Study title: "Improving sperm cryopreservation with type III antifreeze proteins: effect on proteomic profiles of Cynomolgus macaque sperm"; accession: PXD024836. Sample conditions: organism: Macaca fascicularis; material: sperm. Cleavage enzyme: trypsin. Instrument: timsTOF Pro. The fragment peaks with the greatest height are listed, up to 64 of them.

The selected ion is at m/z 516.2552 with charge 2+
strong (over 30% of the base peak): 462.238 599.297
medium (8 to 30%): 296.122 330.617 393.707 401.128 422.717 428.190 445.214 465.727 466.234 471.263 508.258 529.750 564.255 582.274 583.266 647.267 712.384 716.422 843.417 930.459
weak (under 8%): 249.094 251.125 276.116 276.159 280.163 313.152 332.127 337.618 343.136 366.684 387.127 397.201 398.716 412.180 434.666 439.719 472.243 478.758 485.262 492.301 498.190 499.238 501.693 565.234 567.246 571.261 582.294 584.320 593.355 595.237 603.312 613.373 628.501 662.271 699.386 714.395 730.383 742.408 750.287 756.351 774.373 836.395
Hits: {"TSMIHWTR": "firm, 99%"}
Elemental formula: C45H70N14O12S; Mass error: -5.8 ppm; Peptide ends: one end was not made by the enzyme
Assignments: 276.159 is y2; 462.238 is y3; 599.297 is y4; 712.384 is y5; 843.417 is y6; 930.459 is y7; 465.727 is y7 2+; 756.351 is b6; 445.214 is y3-NH3; 582.274 is y4-NH3